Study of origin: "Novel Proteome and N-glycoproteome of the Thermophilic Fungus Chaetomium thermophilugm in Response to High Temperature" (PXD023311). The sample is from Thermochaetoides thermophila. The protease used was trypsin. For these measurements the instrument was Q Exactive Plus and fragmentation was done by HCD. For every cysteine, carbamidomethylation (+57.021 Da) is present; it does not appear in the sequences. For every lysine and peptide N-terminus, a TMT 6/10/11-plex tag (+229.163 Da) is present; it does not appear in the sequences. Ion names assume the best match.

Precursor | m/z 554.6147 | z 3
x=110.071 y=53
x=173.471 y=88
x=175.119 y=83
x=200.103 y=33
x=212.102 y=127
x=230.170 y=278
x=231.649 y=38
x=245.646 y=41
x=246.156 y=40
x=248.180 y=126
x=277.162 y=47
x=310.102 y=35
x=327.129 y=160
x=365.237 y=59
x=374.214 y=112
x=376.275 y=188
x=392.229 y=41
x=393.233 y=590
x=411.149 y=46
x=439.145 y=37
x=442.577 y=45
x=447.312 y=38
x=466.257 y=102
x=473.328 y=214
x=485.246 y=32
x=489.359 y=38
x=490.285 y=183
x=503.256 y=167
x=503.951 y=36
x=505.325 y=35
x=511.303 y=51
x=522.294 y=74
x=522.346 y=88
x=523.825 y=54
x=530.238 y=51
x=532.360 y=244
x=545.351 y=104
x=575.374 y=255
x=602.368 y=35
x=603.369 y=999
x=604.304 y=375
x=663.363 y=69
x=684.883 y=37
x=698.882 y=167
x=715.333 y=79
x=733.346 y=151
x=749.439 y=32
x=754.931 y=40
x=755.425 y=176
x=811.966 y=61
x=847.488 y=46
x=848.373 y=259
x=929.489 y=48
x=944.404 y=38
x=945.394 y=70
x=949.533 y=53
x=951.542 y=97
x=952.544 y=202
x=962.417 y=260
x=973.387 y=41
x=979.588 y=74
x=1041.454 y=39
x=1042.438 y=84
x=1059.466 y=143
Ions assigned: 175.119 y1, 200.103 int. QA, 212.102 int. PN, 230.170 intact tag, 246.156 y2, 327.129 int. PND, 365.237 a1, 374.214 y3, 393.233 b1, 485.246 y4-H2O, 490.285 b2, 503.256 y4, 530.238 y9++, 575.374 a3, 603.369 b3, 604.304 y5, 715.333 y6-H2O, 733.346 y6, 848.373 y7, 929.489 b6, 944.404 y8-H2O, 945.394 y8-NH3, 962.417 y8, 1041.454 y9-H2O, 1042.438 y9-NH3, 1059.466 y9
Best hit: YPLPNDETEQAR (0.99)
Mods: only the fixed ones
Calculated mass: 1660.8260 Da
Intensity explained: 61%
Cleavages seen: 11 of 11
Protein: Methyltransferase domain-containing protein (CTHT_0044530, G0S947)
Species: Chaetomium thermophilum
Order not shown by the fragments: none